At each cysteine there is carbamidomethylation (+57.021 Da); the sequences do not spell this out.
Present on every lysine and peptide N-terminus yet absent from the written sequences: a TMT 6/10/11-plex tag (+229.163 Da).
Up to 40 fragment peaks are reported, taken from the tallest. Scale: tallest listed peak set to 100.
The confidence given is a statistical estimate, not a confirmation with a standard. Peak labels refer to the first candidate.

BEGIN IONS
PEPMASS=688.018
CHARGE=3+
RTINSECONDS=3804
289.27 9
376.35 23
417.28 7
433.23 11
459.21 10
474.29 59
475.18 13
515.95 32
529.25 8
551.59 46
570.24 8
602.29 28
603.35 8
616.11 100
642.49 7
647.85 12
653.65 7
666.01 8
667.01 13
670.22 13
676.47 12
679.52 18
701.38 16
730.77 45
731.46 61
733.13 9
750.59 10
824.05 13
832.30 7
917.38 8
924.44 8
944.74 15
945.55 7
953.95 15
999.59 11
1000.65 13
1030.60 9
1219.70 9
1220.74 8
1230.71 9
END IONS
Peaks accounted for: 289.27 y_2, 417.28 y_3, 474.29 y_4, 602.29 y_5, 701.38 y_6, 832.30 y_7, 917.38 b_6, 1030.60 b_7, 515.95 b_7 2+, 551.59 b_8 2+, 1230.71 b_9, 616.11 b_9 2+, 730.77 b_11 2+, 944.74 b_15 2+, 529.25 b_3-NH3, 475.18 y_4 iso1, 603.35 y_5 iso1
Proposed peptides:
1. TSQEELLAEMVQGQNR | secure, 99%
Modifications: only the fixed ones | Elemental formula: C82[13C]4H145N24[15N]O31S | Monoisotopic mass: 2061.0364 Da | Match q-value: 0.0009 | Taxon: Mus musculus | Precursor neutral mass: 2061.032 Da | Residues the ladder does not order: T1-L6

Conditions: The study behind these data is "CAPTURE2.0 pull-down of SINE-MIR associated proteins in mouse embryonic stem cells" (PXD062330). The sample was obtained from Mus musculus. Recorded for this sample: strain: embryonic stem cells; material: cells; extract: CAPTURE2.0 biotin pull-down (biotinylated dCas9 with MIR-targeting sgRNAs). The protein sample was treated with trypsin for digestion. The spectra come from Orbitrap Eclipse, and fragmentation was by CID. MS2 resolution: low (0.5 m/z tolerance).